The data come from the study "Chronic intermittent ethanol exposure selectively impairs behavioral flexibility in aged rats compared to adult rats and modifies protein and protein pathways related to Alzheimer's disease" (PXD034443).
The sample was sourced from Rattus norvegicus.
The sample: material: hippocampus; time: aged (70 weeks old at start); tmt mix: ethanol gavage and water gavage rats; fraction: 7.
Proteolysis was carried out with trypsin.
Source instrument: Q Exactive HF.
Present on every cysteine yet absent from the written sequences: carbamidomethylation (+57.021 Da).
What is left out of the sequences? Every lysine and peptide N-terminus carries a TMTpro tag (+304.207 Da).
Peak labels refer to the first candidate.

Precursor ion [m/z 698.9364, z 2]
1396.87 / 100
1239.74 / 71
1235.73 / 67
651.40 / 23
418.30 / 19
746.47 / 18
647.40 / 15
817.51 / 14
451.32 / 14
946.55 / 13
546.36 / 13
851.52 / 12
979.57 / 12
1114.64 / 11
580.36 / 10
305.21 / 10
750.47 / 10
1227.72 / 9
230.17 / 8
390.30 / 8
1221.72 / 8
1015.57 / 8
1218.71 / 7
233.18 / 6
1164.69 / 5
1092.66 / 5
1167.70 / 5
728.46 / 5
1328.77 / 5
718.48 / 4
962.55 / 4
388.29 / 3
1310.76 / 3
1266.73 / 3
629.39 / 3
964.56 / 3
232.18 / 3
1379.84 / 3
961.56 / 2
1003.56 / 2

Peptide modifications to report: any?
No, nothing to report.

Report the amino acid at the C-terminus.
Lysine [K].

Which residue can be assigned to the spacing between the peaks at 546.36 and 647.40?
Gap of 101.04 observed, consistent with residue mass 101.05 for threonine (T).

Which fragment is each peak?
451.32,y1 +K
580.36,y2 +E
651.40,y3 +A
750.47,y4 +V
851.52,y5 +T
979.57,y6 +Q
418.30,b1 +L
546.36,b2 +Q
647.40,b3 +T
746.47,b4 +V
817.51,b5 +A
946.55,b6 +E
961.56,y6-H2O
962.55,y6-NH3
629.39,b3-H2O
728.46,b4-H2O
390.30,a1
718.48,a4
1396.87,precursor
305.21,tag ion

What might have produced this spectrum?
LQTVAEK [almost certain, 99%]

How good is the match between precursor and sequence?
The deviation from the calculated m/z of 698.9364 is 0.0 ppm.

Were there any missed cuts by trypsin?
No site was missed.

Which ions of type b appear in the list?
b1, b2, b3, b4, b5 and b6.